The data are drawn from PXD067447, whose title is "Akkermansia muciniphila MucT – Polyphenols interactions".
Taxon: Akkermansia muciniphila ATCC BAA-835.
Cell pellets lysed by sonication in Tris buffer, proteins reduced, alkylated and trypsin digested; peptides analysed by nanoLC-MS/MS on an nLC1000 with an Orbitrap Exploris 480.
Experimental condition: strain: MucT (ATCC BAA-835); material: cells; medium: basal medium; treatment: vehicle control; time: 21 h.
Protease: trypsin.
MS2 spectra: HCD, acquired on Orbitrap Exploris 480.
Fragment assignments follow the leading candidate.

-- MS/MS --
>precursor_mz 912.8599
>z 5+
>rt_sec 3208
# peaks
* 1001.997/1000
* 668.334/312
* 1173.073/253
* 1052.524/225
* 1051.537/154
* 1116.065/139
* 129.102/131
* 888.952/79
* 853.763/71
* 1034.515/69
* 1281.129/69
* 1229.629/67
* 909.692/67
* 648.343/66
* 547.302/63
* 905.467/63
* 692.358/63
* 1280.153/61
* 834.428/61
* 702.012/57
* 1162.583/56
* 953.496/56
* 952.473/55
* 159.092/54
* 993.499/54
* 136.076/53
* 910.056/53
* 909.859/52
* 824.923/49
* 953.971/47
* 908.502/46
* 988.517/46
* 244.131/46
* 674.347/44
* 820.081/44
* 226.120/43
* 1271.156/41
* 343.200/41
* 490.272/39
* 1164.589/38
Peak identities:
490.27: y4
547.30: y5 +G
648.34: y6 +T
834.43: y7 +W
905.47: y8 +A
1034.52: y9 +E
1162.58: y10 +K
824.92: y15²⁺
888.95: y16²⁺ +Q
1002.00: y18²⁺ +PE
668.33: y18³⁺
1052.52: y19²⁺ +T
702.01: y19³⁺
1280.15: y23²⁺
853.76: y23³⁺
993.50: y18-NH3²⁺
226.12: b2-NH3
674.35: b6-NH3
1271.16: b22-NH3²⁺
159.09: W immonium
Hits:
- NKVFTTPQEDWAISREVVENLTPEQCQAALKEAWTGAFPR (0.90)
Formula: C203H311N55O63S
Theoretical neutral mass: 4559.2543 Da
Error: +1.9 ppm
Matched intensity: 62%
Bond coverage: 12 of 39
Source protein: Insulinase family protein (CXT95_07255, A0AAX0WNI1)
Position in protein: 476-515
Order not shown by the fragments: N1-V17, V18-L21, P23-E24, C26-L30, A37-R40